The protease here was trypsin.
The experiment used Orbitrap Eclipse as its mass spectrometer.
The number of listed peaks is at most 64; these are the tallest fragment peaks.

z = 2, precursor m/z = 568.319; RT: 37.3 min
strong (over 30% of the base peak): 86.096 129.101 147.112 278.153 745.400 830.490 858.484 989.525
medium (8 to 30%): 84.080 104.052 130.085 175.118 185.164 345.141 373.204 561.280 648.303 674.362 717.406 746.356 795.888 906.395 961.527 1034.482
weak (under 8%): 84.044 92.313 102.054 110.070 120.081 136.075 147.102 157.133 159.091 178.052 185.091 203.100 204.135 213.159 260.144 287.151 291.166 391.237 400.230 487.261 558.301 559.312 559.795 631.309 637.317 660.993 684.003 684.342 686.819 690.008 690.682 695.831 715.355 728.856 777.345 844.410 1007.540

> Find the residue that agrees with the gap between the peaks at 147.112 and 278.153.
Observed difference: 131.041. Matching residue: methionine (M). Residue mass: 131.040.

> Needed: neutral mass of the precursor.
1134.623 Da, obtained as 2 × (m/z − 1.00728).

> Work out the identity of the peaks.
84.04 [imm E-18] | 84.08 [imm K-17] | 86.10 [imm L/I] | 102.05 [imm E] | 104.05 [imm M] | 120.08 [imm F] | 129.10 [y1-18] | 130.09 [y1-17] | 147.11 [y1] | 260.14 [y2-18] | 278.15 [y2] | 287.15 [b2-17] | 373.20 [b6(2+)] | 391.24 [y3] | 559.31 [prec-18(2+)] | 561.28 [b4] | 674.36 [b5] | 717.41 [a6] | 745.40 [b6] | 830.49 [a7] | 858.48 [b7] | 961.53 [a8] | 989.53 [b8]

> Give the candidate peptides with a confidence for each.
FRQEIAIMK (confidence 99%)

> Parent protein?
Calcium-dependent protein kinase 1 (CDPK2A, S8F5F3), residues 318 to 326.